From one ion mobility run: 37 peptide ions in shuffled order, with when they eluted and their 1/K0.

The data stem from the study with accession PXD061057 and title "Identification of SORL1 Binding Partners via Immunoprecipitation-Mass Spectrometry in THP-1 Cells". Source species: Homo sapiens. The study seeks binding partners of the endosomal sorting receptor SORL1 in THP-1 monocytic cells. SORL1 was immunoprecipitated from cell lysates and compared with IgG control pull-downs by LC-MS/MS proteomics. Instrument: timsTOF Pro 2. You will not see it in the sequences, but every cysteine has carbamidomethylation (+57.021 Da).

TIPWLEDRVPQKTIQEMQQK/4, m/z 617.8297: 48.9 min, 1/K0 0.831
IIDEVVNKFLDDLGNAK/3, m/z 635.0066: 64.9 min, 1/K0 0.874
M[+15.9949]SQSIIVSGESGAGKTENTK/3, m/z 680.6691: 21.8 min, 1/K0 0.944
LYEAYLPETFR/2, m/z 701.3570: 52.2 min, 1/K0 0.983
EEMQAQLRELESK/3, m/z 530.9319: 34.7 min, 1/K0 0.792
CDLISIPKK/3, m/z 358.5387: 29.9 min, 1/K0 0.709
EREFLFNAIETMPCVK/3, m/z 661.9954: 58.1 min, 1/K0 0.843
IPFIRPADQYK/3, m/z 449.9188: 35.9 min, 1/K0 0.783
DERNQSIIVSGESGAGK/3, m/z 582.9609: 24.2 min, 1/K0 0.856
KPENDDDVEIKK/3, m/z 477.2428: 11.9 min, 1/K0 0.742
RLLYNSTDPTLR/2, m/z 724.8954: 30.8 min, 1/K0 0.995
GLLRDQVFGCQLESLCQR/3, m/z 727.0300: 51.5 min, 1/K0 0.883
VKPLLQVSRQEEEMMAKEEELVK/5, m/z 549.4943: 50.8 min, 1/K0 0.854
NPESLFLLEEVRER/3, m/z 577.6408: 52.4 min, 1/K0 0.863
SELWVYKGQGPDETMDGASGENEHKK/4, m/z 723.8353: 33.7 min, 1/K0 0.923
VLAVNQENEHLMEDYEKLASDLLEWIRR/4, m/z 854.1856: 68.9 min, 1/K0 1.009
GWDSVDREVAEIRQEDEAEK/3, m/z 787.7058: 44.5 min, 1/K0 0.995
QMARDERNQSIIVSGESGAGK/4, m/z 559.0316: 21.6 min, 1/K0 0.819
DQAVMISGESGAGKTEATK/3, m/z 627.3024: 24.0 min, 1/K0 0.901
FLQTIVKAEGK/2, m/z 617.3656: 29.8 min, 1/K0 0.947
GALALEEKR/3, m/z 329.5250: 16.9 min, 1/K0 0.697
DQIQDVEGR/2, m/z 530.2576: 21.7 min, 1/K0 0.823
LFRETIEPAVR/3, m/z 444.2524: 32.7 min, 1/K0 0.794
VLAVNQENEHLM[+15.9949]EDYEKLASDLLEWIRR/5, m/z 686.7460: 67.4 min, 1/K0 0.882
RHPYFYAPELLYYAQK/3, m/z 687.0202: 50.5 min, 1/K0 0.846
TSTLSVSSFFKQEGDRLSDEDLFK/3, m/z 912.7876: 61.5 min, 1/K0 1.035
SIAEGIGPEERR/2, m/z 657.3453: 22.2 min, 1/K0 0.925
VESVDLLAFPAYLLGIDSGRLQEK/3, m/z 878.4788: 68.8 min, 1/K0 1.090
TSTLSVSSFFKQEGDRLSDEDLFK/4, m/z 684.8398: 61.5 min, 1/K0 0.912
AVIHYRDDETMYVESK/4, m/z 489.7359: 30.0 min, 1/K0 0.794
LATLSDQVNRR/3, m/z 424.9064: 21.4 min, 1/K0 0.724
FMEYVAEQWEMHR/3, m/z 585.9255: 49.6 min, 1/K0 0.825
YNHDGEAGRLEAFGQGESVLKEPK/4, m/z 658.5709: 37.0 min, 1/K0 0.917
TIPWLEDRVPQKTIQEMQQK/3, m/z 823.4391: 48.8 min, 1/K0 0.998
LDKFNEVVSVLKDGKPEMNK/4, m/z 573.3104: 44.2 min, 1/K0 0.836
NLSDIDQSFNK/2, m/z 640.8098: 36.4 min, 1/K0 0.907
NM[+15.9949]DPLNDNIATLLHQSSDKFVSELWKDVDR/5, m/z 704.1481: 66.6 min, 1/K0 0.909